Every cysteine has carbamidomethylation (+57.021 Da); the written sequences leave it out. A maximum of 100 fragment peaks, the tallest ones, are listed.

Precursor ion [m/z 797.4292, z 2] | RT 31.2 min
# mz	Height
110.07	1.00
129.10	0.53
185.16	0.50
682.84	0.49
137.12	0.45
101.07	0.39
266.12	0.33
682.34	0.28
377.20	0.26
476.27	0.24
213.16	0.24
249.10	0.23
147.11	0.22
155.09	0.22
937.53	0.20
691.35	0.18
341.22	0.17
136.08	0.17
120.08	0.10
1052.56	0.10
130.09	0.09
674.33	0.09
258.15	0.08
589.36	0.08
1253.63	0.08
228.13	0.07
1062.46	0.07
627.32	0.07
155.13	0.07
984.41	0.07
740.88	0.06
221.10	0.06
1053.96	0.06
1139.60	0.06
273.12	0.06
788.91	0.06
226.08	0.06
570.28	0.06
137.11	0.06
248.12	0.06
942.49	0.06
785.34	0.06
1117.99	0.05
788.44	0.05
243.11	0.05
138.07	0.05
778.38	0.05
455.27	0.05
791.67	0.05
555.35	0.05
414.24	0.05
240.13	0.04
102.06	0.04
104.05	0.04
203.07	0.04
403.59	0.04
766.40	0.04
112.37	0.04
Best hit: IVQNSN(+0.98)GYKIVTEK
Conf.: secure
Close rivals: nothing close
Mods: deamidation on N6 | Molecular formula: C70H116N18O24 | Error: +1.8 ppm | Source protein: UDP-glucose 6-dehydrogenase (UGDH, O60701) | Residues: 116-129 | Order not fixed by the main ion series: G7-K9, T12-E13
Annotation:
101.07,immonium Q
102.06,immonium E
129.10,y(1)-18
130.09,y(1)-17
136.08,immonium Y
147.11,y(1)
185.16,a(2)
213.16,b(2)
228.13,internal VQ
243.11,internal QN
258.15,y(2)-18
341.22,b(3)
377.20,y(3)
455.27,b(4)
476.27,y(4)
589.36,y(5)
627.32,y(11)^2+
682.34,y(12)-18^2+
682.84,y(12)-17^2+
691.35,y(12)^2+
740.88,y(13)^2+
788.91,parent-17^2+
937.53,y(8)
1052.56,y(9)
1139.60,y(10)
1253.63,y(11)

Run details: The sample comes from Homo sapiens. SILAC-labelled cell lysates mixed, limited proteolysis with proteinase K followed by trypsin (double digestion) or trypsin only (single digestion); bottom-up LC-MS/MS on a Q Exactive, three technical injections per biological replicate. Conditions of this sample: strain: MCF-7; material: cell lysate; method: SILAC, Q Exactive; silac pair: MCF-7 vs MCF-7 control. The digest was prepared with trypsin. Note that fragmentation was by HCD.